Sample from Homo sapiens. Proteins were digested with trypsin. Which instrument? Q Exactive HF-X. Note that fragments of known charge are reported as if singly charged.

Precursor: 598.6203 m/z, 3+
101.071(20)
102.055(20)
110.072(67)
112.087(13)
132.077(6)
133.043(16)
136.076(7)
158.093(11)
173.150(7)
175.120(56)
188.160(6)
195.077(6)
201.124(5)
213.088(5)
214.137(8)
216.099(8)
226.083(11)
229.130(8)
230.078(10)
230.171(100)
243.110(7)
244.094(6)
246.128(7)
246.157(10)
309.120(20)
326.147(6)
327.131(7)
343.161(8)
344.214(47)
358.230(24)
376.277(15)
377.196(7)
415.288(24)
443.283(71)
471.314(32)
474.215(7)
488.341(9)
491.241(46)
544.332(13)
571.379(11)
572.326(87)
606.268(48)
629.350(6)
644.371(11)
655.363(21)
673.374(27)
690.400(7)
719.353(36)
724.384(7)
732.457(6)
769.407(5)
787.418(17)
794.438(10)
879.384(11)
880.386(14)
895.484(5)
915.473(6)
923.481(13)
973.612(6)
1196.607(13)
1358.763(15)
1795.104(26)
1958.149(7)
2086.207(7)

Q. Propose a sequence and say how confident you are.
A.
#1 [TMT6plex]-NVETNQC[Carbamidomethyl]LDNMAR, 99%

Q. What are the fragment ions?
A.
Imm-Q 101.071
Imm-E 102.055
Imm-R-NH3 112.087
Imm-C(cam) 133.043
y1-NH3 158.093
y1 175.120
int. TN 216.099
y2-NH3 229.130
int. DN 230.078
whole tag 230.171
int. NQ 243.110
y2 246.157
int. LDN 343.161
b1 344.214
y3 377.196
a2 415.288
b2 443.283
y4-NH3 474.215
y4 491.241
a3 544.332
b3 572.326
y5 606.268
b4-H2O 655.363
b4 673.374
y6 719.353
b5-H2O 769.407
b5 787.418
y7 879.384
b6 915.473

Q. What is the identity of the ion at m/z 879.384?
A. The ion y7 gives the peak at m/z 879.384; it corresponds to the last 7 residues (CLDNMAR), charge 1+.